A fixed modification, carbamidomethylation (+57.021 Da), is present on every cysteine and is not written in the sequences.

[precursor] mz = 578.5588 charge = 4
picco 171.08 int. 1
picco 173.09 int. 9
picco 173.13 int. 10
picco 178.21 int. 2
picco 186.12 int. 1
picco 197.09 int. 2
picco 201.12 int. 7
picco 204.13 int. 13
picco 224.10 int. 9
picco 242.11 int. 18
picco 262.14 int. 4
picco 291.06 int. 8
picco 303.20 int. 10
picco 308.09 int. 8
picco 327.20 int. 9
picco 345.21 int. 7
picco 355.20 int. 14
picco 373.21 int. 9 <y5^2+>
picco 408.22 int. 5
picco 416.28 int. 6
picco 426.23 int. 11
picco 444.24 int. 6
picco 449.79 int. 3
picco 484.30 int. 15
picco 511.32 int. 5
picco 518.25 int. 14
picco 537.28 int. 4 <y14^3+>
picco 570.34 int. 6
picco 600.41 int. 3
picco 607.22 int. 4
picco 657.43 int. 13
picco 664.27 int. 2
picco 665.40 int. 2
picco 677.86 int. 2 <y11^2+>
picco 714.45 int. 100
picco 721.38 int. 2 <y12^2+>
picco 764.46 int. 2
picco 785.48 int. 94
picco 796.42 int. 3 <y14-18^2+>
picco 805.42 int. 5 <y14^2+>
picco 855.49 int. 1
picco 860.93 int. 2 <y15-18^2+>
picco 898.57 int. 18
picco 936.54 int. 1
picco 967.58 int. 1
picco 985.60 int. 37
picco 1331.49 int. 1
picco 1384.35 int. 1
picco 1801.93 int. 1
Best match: VFVNIEPASPGINLDREERR
Confidence: low

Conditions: Sample source (organism): Mycolicibacterium smegmatis. Conditions of this sample: material: cells; genotype: CarD-FLAG; treatment: anhydrotetracycline induction; dose: 1 ng/mL anhydrotetracycline; time: stationary phase (24 h); medium: Middlebrook 7H9 with 0.2% glycerol and 0.05% Tween 80; extract: anti-FLAG immunoprecipitation eluate. Digestion protease: trypsin. Peptides were fragmented with HCD and the spectra were recorded on Orbitrap Fusion Lumos.